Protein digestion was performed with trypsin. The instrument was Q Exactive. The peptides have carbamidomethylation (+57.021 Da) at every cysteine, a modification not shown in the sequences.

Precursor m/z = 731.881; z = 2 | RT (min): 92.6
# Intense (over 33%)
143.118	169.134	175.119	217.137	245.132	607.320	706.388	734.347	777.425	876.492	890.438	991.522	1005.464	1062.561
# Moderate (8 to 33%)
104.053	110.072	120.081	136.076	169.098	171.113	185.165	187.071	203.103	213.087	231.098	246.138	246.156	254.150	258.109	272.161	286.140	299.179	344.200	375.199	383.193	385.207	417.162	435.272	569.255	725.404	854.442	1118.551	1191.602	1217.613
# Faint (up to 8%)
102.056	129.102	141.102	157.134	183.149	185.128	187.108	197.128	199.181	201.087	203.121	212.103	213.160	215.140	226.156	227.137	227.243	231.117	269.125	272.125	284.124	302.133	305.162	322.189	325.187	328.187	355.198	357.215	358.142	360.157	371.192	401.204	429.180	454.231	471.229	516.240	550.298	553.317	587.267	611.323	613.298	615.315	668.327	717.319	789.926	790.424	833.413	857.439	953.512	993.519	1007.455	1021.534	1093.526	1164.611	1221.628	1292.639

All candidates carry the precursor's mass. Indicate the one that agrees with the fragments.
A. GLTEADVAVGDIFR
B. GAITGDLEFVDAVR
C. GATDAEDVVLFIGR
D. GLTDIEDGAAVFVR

A fits best. Match counts for b and y ions: 16 for A, 4 for B, 2 for C and 5 for D.

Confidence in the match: confident
Peak identities: 175.119 y1, 322.189 y2, 435.272 y3, 550.298 y4, 607.320 y5, 706.388 y6, 777.425 y7, 876.492 y8, 991.522 y9, 1062.561 y10, 1191.602 y11, 1292.639 y12, 171.113 b2, 272.161 b3, 401.204 b4, 587.267 b6, 305.162 y2-17, 254.150 b3-18, 383.193 b4-18, 454.231 b5-18, 569.255 b6-18, 668.327 b7-18, 143.118 a2, 272.125 internal-VGD, 284.124 internal-TEA-18, 286.140 internal-ADV, 302.133 internal-TEA, 385.207 internal-DVAV, 417.162 internal-TEAD, 102.056 Imm-E, 120.081 Imm-F